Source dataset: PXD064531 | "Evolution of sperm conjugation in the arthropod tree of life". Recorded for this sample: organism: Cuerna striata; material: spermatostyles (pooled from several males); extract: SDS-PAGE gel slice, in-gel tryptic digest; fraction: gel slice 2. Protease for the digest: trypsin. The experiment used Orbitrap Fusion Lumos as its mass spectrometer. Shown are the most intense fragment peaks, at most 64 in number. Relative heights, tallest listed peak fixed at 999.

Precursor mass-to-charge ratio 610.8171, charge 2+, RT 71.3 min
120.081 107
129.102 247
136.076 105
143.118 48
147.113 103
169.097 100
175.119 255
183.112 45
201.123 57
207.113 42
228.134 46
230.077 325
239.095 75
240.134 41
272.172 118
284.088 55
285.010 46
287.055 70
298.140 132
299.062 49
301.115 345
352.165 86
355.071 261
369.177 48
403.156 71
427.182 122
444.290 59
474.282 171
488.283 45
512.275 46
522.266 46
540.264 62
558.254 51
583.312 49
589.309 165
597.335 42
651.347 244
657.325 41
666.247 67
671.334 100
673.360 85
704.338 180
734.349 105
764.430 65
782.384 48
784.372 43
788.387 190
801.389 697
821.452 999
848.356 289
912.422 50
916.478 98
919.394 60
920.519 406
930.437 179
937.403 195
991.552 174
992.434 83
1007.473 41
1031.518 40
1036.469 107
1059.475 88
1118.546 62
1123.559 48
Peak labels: 136.076 Y immonium, 175.119 y1, 228.134 internal AVG, 230.077 b2, 284.088 b3-17, 301.115 b3, 488.283 y4, 651.347 y5, 764.430 y6, 821.452 y7, 920.519 y8, 991.552 y9
Assignment: NDAVGIYALER
Certainty: 70%
Close rivals: NDVAGIYALER, 5%
Observed mass: 1219.620 Da